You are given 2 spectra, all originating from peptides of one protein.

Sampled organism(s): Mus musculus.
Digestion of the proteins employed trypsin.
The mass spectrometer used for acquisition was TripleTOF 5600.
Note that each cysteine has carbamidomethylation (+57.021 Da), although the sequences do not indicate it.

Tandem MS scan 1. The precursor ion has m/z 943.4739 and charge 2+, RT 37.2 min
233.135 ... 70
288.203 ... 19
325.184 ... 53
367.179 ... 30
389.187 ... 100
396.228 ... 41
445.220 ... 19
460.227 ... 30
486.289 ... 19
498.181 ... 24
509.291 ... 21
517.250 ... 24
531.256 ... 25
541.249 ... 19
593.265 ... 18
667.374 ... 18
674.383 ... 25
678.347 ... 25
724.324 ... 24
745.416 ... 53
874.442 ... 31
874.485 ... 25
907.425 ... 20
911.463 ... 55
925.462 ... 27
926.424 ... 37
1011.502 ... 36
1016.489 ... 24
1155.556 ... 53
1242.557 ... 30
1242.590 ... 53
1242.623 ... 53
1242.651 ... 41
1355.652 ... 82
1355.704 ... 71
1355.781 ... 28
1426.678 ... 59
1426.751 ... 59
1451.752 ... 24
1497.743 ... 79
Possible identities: {"M(ox)LQAALSGSHEASGEILR": "99%"}
Fragment assignments:
b3: 389.187
y15: 1497.743
y13: 1355.704
a2: 233.135
y14: 1426.751
y7: 745.416
y11: 1155.556
y12: 1242.623
y9: 1011.502
b4: 460.227
y13 2+: 678.347
b5: 531.256
y6: 674.383
y2: 288.203
b7-CH4SO: 667.374

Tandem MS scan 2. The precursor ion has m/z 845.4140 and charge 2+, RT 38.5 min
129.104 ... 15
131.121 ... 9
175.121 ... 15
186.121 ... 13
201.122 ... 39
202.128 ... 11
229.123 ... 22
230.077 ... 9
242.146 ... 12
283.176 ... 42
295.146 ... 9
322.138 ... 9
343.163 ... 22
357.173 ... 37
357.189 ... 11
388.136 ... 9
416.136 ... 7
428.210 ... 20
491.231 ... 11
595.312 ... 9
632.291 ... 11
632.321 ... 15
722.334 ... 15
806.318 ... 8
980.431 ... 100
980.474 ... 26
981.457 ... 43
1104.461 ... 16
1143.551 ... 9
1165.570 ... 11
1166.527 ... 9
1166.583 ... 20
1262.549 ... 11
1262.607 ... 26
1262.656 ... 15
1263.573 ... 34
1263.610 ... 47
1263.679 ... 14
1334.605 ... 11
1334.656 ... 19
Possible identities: {"DIQAPGKPQCFCLR": "99%"}
Fragment assignments:
y7: 980.431
int PGK: 283.176
a2: 201.122
b3: 357.173
y10: 1262.607
b2: 229.123
b4: 428.210
y1: 175.121
y9: 1165.570
y4: 595.312

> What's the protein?
Elongator complex protein 1 (Elp1, Q7TT37).

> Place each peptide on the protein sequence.
DIQAPGKPQCFCLR (14-27), MLQAALSGSHEASGEILR (673-690).

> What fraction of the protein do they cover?
Covered: 32 of 1333 residues = 2%.